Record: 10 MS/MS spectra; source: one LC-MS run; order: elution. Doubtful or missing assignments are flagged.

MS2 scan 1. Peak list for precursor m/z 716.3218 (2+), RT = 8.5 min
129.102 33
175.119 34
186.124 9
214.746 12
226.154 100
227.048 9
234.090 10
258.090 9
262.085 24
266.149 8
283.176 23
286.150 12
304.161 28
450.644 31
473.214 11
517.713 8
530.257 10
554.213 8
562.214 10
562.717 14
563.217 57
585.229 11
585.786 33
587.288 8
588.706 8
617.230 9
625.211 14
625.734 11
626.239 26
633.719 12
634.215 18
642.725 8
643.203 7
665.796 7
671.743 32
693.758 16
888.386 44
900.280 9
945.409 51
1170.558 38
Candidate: TC[+57.0215]PKPC[+57.0215]TPE[+57.0215]ER
Assignment confidence: low
Lower-ranked matches: TC[+57.0215]PK[+57.0215]PC[+57.0215]TPEER - very low
Precursor neutral mass: 1430.629 Da
Matched peaks for the leading candidate: 175.119: y1, 234.090: a2, 262.085: b2, 286.150: y2-H2O, 304.161: y2, 473.214: y7++, 585.786: y9++, 665.796: y10++, 945.409: y7, 1170.558: y9

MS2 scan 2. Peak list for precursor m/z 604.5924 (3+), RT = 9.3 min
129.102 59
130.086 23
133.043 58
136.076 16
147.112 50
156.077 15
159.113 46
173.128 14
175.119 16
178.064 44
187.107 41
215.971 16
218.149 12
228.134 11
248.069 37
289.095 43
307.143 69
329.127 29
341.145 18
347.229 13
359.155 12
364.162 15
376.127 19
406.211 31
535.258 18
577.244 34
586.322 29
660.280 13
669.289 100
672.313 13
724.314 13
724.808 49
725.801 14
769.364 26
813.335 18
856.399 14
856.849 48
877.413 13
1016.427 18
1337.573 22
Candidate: VSC[+57.0215]QPSHC[+57.0215]SPHEVC[+57.0215]K
Assignment confidence: very high
Protein match: Mucin-2 (Fcgbpl1, E9PVG8)
Organism: Mus musculus
Precursor neutral mass: 1810.755 Da
Matched peaks: 129.102: y1-H2O, 130.086: y1-NH3, 133.043: imm. C(cam), 147.112: y1, 159.113: a2, 187.107: b2, 248.069: internal SC[+57.0215], 289.095: internal C[+57.0215]Q, 307.143: y2, 329.127: b3-H2O, 364.162: internal PHE, 376.127: internal SC[+57.0215]Q, 406.211: y3, 535.258: y4, 577.244: y9++, 660.280: y11-H2O++, 669.289: y11++, 672.313: y5, 724.314: y12-H2O++, 724.808: y12-NH3++, 769.364: y6, 813.335: y13++, 856.399: y7, 856.849: y14++, 1016.427: y8, 1337.573: y11

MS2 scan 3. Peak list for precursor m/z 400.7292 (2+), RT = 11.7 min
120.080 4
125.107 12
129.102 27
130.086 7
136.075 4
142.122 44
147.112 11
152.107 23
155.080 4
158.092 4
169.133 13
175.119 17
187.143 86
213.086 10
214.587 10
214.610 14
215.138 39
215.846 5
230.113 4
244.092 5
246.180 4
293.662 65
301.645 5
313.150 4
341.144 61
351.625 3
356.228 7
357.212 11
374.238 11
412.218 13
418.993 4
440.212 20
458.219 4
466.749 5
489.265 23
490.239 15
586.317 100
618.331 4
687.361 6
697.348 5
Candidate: LTPDQVK
Assignment confidence: very high
Protein match: Sarcoplasmic/endoplasmic reticulum calcium ATPase 1 (Atp2a1, Q8R429)
Organism: Mus musculus
Precursor neutral mass: 799.444 Da
Matched peaks: 129.102: y1-H2O, 130.086: y1-NH3, 147.112: y1, 187.143: a2, 213.086: internal PD, 215.138: b2, 244.092: internal DQ, 246.180: y2, 293.662: y5++, 341.144: internal PDQ, 356.228: y3-H2O, 357.212: y3-NH3, 374.238: y3, 440.212: internal PDQV, 489.265: y4, 586.317: y5, 687.361: y6

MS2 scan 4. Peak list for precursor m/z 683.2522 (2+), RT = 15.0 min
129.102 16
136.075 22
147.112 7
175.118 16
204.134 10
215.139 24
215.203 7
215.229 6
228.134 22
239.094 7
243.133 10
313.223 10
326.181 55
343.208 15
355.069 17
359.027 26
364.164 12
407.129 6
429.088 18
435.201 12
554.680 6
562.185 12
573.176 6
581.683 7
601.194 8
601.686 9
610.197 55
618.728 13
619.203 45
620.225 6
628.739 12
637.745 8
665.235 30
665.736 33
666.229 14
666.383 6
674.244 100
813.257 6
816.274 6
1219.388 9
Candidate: ELYEENDAC[+57.0215]GK with a calcium ion in place of two protons (+37.947 Da) (unlocalised)
Assignment confidence: high
Protein match: Mucin-2 (Fcgbpl1, E9PVG8)
Organism: Mus musculus
Precursor neutral mass: 1364.490 Da
Matched peaks: 129.102: y1-H2O, 136.075: imm. Y, 147.112: y1, 204.134: y2, 215.139: a2, 243.133: b2, 364.164: y3, 435.201: y4, 562.185: y9++, 618.728: y10++, 674.244: p-H2O++, 816.274: b6, 1219.388: b10

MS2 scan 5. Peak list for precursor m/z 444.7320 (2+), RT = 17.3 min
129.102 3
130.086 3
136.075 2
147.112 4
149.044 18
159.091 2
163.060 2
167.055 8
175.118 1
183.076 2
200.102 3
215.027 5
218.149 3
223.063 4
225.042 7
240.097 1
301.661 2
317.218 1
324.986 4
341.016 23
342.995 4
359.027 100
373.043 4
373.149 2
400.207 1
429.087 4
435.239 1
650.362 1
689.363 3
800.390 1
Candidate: AQADWVAK
Assignment confidence: moderate
Precursor neutral mass: 887.449 Da
Matched peaks: 129.102: y1-H2O, 130.086: y1-NH3, 147.112: y1, 159.091: imm. W, 183.076: b2-NH3, 200.102: b2, 218.149: y2, 317.218: y3, 400.207: y7-H2O++, 689.363: y6, 800.390: y7-NH3

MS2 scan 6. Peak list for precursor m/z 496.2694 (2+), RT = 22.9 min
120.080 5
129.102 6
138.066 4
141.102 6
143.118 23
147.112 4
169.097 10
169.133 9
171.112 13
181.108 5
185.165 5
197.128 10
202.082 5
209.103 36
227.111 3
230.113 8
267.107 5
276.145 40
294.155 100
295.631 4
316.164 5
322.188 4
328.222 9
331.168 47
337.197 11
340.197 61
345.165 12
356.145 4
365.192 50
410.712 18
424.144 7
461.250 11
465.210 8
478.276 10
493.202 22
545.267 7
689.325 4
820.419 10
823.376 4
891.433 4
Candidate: no reliable match
Precursor neutral mass: 990.524 Da

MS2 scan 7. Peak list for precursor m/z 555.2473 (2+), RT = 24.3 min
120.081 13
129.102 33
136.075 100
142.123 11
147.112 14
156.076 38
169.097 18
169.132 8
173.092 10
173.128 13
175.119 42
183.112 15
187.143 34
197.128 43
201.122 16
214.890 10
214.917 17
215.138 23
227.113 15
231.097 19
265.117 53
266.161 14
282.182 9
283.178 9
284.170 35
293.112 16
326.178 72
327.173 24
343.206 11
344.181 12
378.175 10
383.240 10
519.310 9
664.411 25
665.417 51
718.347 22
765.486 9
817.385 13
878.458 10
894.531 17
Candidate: YEGGVETFAH
Assignment confidence: low
Precursor neutral mass: 1108.480 Da
Matched peaks: 120.081: imm. F, 136.075: imm. Y, 156.076: y1, 227.113: y2, 265.117: a2, 293.112: b2, 817.385: y8

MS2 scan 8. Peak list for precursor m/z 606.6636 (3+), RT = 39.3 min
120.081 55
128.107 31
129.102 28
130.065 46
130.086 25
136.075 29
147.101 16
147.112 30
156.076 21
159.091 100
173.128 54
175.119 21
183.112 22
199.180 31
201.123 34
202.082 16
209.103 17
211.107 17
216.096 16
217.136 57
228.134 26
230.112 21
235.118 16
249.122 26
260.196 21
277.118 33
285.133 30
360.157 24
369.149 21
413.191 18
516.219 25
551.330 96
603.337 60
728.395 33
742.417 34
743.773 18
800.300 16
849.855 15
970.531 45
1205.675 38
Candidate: VTQFHPPHIEIQMLK
Assignment confidence: high
Protein match: Beta-2-microglobulin (B2m, P01887)
Organism: Mus musculus
Precursor neutral mass: 1816.969 Da
Matched peaks: 120.081: imm. F, 129.102: y1-H2O, 130.086: y1-NH3, 147.112: y1, 173.128: a2, 183.112: b2-H2O, 201.123: b2, 260.196: y2, 413.191: internal QFH, 603.337: y10++, 1205.675: y10

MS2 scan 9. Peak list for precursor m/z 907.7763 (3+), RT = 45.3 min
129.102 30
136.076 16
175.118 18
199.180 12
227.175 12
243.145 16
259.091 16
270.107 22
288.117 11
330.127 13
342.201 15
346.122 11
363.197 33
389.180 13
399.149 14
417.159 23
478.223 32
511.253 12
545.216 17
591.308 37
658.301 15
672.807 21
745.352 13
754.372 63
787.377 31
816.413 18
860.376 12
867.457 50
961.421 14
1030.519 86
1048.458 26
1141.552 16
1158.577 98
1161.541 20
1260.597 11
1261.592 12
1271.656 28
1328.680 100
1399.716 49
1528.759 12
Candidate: GK[+57.0215]PTLESSSDAMTVVLSTDYANSYK
Assignment confidence: very low
Lower-ranked matches: GKPTLE[+57.0215]SSSDAMTVVLSTDYANSYK - very low; GKPTLESSSDAM[+57.0215]TVVLSTDYANSYK - very low; GKPTLESSSD[+57.0215]AMTVVLSTDYANSYK - very low
Precursor neutral mass: 2720.307 Da
Matched peaks for the leading candidate: 129.102: y1-H2O, 136.076: imm. Y, 243.145: b2, 511.253: y4, 672.807: b13-H2O++, 745.352: y6, 787.377: y14-H2O++, 860.376: y7, 961.421: y8, 1048.458: y9, 1161.541: y10, 1260.597: y11, 1261.592: b12

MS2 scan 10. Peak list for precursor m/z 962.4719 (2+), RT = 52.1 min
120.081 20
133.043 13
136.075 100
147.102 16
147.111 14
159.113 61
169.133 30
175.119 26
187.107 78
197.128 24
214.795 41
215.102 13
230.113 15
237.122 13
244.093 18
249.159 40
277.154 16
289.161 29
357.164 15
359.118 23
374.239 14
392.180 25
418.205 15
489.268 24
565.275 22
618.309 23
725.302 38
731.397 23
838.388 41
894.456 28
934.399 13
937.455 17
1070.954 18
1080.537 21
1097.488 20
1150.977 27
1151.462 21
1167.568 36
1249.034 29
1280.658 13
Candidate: SVVDENLSWYLEDNIK
Assignment confidence: very high
Protein match: Ceruloplasmin (Cp, Q61147)
Organism: Mus musculus
Precursor neutral mass: 1922.929 Da
Matched peaks: 136.075: imm. Y, 147.111: y1, 159.113: a2, 187.107: b2, 215.102: internal VD, 244.093: internal EN, 249.159: internal YL-CO, 277.154: internal YL, 359.118: internal DEN, 374.239: y3, 489.268: y4, 618.309: y5, 731.397: y6, 894.456: y7, 1080.537: y8, 1167.568: y9, 1280.658: y10

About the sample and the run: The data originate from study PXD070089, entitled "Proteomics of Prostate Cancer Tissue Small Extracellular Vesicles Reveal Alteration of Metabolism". Source species: Mus musculus. Sample conditions: material: prostate tissue small extracellular vesicles; extract: ultracentrifugation with iodixanol density cushion. The digest was prepared with trypsin. Instrument used: Q Exactive HF. Fragmentation used: HCD.